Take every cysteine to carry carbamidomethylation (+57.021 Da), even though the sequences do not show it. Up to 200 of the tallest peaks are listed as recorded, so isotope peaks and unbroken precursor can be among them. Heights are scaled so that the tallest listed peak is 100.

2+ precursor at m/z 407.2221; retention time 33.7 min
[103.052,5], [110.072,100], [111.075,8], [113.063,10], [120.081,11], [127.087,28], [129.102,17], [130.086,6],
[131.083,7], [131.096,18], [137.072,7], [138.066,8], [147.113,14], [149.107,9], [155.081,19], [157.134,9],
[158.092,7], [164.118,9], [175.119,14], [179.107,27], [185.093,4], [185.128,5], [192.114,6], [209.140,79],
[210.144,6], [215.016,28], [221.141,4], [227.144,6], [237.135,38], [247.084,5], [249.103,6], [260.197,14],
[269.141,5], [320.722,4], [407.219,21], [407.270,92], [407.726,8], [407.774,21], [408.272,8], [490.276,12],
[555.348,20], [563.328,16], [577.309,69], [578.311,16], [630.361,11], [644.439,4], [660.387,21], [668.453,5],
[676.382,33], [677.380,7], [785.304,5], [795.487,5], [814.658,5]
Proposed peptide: HVSPAFR
Certainty: very likely
Mods: none
Elemental formula: C37H56N12O9
Precursor error: +0.4 ppm
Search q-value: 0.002
Specificity: one end was not made by the enzyme
Order not shown by the fragments: P4-F6
Interpreted peaks:
110.072  imm(H)
111.075  imm(H) iso1
120.081  imm(F)
158.092  y1-NH3
175.119  y1
185.093  int(SP)
209.140  a2
210.144  a2 iso1
237.135  b2
407.219  prec++
490.276  y4
577.309  y5
578.311  y5 iso1
676.382  y6
677.380  y6 iso1

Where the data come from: The biological source of the sample is Physcomitrium patens. Sample details: material: protonema; treatment: high light; time: 1 h; mixed genotypes: wild type background (plastid roGFP2 sensor line) and gr1 knockout. Digestion protease: trypsin. Data were collected with HCD fragmentation on Q Exactive.